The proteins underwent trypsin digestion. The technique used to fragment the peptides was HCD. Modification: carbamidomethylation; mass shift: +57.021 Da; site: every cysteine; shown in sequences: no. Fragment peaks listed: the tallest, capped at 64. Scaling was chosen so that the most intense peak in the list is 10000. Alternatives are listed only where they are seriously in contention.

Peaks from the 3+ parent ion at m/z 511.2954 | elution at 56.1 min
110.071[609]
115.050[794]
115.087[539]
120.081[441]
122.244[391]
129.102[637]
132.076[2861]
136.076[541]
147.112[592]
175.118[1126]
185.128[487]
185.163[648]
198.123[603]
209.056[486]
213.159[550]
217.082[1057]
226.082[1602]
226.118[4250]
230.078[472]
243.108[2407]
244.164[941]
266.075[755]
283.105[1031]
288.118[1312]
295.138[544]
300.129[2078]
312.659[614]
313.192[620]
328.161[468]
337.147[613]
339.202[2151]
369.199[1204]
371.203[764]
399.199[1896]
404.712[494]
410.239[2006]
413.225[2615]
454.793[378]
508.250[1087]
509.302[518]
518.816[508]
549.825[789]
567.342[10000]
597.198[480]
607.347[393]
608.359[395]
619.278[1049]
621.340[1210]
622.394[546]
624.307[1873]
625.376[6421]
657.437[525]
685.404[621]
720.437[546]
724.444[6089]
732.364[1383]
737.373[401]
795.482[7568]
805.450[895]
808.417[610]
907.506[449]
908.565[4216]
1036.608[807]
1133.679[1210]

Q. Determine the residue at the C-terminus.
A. R, that is, arginine.

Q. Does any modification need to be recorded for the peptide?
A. No, none to report.

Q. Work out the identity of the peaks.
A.
ion	m/z
y1 +R	175.118
y3 +TH	413.225
y5 +LV	625.376
y5 2+	313.192
y6 +V	724.444
y7 +A	795.482
y8 +I	908.565
y9 2+ +Q	518.816
y10 +P	1133.679
y10 2+	567.342
b2 +NQ	243.108
b3 +G	300.129
b4 +V	399.199
b6 +PQ	624.307
b9 +IAV	907.506
b2-NH3	226.082
b3-NH3	283.105
a4	371.203
int. IA	185.128
int. VL-CO	185.163
int. PQ-CO	198.123
int. VL	213.159
int. PQ	226.118
int. PQI	339.202
int. PQIA	410.239
int. PQIAVL	622.394
Imm-H	110.071

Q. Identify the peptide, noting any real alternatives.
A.
#1 NQGVPQIAVLVTHR: 90%

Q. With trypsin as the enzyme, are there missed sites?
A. No.

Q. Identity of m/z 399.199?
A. m/z 399.199 is b4: the first 4 residues (NQGV), charge 1+.

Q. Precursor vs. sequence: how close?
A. m/z (calc) = 511.2950; error = +0.9 ppm.